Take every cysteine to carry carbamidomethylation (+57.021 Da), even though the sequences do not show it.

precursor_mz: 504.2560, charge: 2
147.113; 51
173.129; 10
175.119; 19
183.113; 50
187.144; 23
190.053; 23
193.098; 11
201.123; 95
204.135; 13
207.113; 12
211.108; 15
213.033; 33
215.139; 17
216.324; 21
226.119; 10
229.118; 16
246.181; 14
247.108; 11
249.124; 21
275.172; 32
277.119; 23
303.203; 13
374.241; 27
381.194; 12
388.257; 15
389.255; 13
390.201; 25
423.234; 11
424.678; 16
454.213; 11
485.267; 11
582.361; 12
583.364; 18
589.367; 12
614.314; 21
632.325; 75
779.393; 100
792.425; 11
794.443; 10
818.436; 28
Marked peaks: 147.11 -> y1, 201.12 -> a2, 211.11 -> b2-H2O, 229.12 -> b2, 246.18 -> y2, 249.12 -> FE-CO internal, 277.12 -> FE internal, 303.20 -> y3, 374.24 -> y4, 381.19 -> y7-H2O^2+, 390.20 -> y7^2+, 485.27 -> y5-H2O, 614.31 -> y6-H2O, 632.33 -> y6, 779.39 -> y7
Best hit: EVFEEAGVK
Conf.: 0.99
Intensity explained: 54%
Backbone bonds with an ion: 6 of 8
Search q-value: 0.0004
Precursor neutral mass: 1006.497 Da
Stretches of unproven order: E1-V2

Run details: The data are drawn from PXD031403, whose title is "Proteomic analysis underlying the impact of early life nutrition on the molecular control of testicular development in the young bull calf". Organism: Bos taurus. Testis tissue homogenized, digested with PreOmics iST kit; label-free DDA on Q Exactive HF-X with M-Class UPLC, C18 column, 85 min gradient. Recorded for this sample: material: testes parenchyma. Protein digestion was performed with trypsin. Peptide fragmentation: HCD.